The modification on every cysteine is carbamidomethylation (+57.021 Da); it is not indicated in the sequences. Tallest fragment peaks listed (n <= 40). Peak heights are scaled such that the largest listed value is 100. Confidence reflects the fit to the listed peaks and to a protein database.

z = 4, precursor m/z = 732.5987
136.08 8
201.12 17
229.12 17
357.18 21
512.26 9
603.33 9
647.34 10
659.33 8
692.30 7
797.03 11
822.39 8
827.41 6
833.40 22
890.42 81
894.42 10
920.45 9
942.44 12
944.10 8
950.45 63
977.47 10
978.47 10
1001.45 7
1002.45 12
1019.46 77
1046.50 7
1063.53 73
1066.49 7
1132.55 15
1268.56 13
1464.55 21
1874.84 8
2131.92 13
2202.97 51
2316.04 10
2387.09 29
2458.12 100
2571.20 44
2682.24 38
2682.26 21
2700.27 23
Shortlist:
1. VEQIAAIAQELNELDYYDSHNVNTR with a sodium ion in place of a proton (+21.982 Da) (unlocalised)	90%
Protein match: Alpha-actinin-4 (ACTN4, O43707)
Peaks accounted for: 603.33 [y5]; 827.41 [y7]; 942.44 [y8]; 1268.56 [y10]; 692.30 [y11^2]; 1874.84 [y15]; 1002.45 [y16^2]; 2131.92 [y17]; 2202.97 [y18]; 2316.04 [y19]; 2387.09 [y20]; 2458.12 [y21]; 2571.20 [y22]; 229.12 [b2]; 357.18 [b3]; 2682.24 [y23-NH3]; 201.12 [a2]; 136.08 [Imm-Y]

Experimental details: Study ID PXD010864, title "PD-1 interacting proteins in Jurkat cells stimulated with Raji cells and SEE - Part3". Species: Homo sapiens. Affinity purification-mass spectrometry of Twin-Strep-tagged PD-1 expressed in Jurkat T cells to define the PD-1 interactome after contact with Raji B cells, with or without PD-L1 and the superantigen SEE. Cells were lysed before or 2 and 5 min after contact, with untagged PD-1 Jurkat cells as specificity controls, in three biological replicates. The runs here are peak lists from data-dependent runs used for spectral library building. Conditions of this sample: strain: Jurkat T cells with Raji B cells; material: cell lysate; extract: Strep-Tactin affinity purification of PD-1 complexes. Proteins were proteolysed with trypsin. Recorded on Orbitrap Fusion Lumos. Fragment m/z values are singly charged equivalents where a charge could be assigned, and as recorded otherwise.